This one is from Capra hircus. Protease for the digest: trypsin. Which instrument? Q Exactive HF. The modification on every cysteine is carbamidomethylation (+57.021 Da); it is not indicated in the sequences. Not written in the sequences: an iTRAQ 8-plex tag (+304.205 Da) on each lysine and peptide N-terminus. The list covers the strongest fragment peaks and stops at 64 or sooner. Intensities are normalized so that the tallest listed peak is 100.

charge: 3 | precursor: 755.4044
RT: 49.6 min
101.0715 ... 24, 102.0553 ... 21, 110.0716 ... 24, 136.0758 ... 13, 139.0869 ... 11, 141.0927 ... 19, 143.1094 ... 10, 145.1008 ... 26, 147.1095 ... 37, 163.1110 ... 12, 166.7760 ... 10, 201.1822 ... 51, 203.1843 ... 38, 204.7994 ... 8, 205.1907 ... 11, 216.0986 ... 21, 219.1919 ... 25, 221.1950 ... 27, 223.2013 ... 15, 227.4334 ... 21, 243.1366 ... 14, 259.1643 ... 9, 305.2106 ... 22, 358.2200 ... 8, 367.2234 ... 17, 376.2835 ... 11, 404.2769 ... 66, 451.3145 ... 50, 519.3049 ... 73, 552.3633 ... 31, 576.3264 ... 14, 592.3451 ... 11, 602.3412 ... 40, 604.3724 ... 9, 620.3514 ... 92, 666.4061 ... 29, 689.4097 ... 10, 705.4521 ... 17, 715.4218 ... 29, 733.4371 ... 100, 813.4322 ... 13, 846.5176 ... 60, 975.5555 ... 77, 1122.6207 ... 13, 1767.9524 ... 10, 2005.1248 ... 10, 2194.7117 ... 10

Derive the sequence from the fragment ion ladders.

The precursor at m/z 755.4044 with charge 3+ has a neutral mass of 2263.191 Da.

y series, C-terminal residue first, counted from water plus a proton (19.018):
y1 451.3145: +432.2967 = K(+304.21)
y2 552.3633: +101.0488 = T
y3 666.4061: +114.0428 = N
y4 813.4322: +147.0261 = M(+15.99)
The gap from the last y ion to the whole peptide (MH+) is 1450.77, which corresponds to a gap (residues unknown)

The b ions, taken from the N-terminus, build up from a proton (1.007):
b1 404.2769: +403.2696 = V with the terminal +304.21
b2 519.3049: +115.0280 = D
b3 620.3514: +101.0465 = T
b4 733.4371: +113.0857 = L/I
b5 846.5176: +113.0805 = L/I
b6 975.5555: +129.0379 = E
b7 1122.6207: +147.0652 = F

From b 1122.6207, y 813.4322 and the neutral mass: 329.15 = a gap (residues unknown)

That gives VDTLLEF[gap 329.15]M(ox)NTK; these steps do not settle the rest. Mass does not tell L from I, so L stands for either.

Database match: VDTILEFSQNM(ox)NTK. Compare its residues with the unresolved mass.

329.15 Da is SQN, whose residues add up to 329.134.
Its calculated mass is 2263.198 Da, and the precursor gives 2263.191.

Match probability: 0.99
Peak identities: imm(Q) (101.0715) | imm(E) (102.0553) | tag ion (305.2106) | a1 (376.2835) | b1 (404.2769) | y1 (451.3145) | b2 (519.3049) | y2 (552.3633) | a3 (592.3451) | b3-H2O (602.3412) | b3 (620.3514) | y3 (666.4061) | b4-H2O (715.4218) | b4 (733.4371) | y4 (813.4322) | b5 (846.5176) | b6 (975.5555) | b7 (1122.6207)